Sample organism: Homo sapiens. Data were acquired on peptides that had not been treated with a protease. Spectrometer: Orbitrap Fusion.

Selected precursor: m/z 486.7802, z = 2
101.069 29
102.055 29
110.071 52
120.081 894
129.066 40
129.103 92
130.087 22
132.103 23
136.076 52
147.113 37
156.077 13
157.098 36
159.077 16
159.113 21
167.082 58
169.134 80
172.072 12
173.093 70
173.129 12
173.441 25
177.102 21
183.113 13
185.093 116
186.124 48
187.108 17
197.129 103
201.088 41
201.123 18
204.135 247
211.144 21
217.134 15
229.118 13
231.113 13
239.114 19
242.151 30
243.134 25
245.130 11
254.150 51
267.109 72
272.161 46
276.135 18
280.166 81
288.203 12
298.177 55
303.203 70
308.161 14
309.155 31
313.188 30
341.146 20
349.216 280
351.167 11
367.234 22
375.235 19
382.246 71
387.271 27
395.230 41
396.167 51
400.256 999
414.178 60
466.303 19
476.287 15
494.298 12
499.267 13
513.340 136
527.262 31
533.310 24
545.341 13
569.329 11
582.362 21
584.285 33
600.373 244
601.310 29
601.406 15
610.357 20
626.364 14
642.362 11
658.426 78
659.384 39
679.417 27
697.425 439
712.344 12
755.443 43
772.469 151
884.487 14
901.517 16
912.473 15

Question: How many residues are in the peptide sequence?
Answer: It has 10 residues.

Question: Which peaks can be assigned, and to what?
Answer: [(147.113, "y1+ +K"), (204.135, "y2+ +G"), (303.203, "y3+ +V"), (400.256, "y4+ +P"), (513.340, "y5+ +I"), (600.373, "y6+ +S"), (697.425, "y7+ +P"), (349.216, "y7++"), (901.517, "y9+ +GF"), (129.066, "b2+ +AG"), (276.135, "b3+ +F"), (129.103, "y1-H2O+"), (130.087, "y1-NH3+"), (186.124, "y2-H2O+"), (187.108, "y2-NH3+"), (382.246, "y4-H2O+"), (582.362, "y6-H2O+"), (679.417, "y7-H2O+"), (884.487, "y9-NH3+"), (157.098, "int(VG)"), (167.082, "int(PS-H2O)"), (169.134, "int(PV-CO)"), (173.129, "int(SI-CO)"), (183.113, "int(SI-H2O)"), (185.093, "int(PS)"), (197.129, "int(PV)"), (201.123, "int(SI)"), (211.144, "int(IP)"), (217.134, "int(FP-CO)"), (245.130, "int(FP)"), (254.150, "int(PVG)"), (280.166, "int(PSI-H2O)"), (298.177, "int(PSI)"), (367.234, "int(IPVG)"), (395.230, "int(PSIP)"), (494.298, "int(PSIPV)"), (120.081, "imm(F)")]

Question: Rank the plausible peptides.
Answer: AGFPSIPVGK (0.99)

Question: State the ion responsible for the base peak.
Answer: m/z 400.256 is labelled y4+, which refers to the last 4 residues (PVGK), charge 1+.

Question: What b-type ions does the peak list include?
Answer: b2 and b3.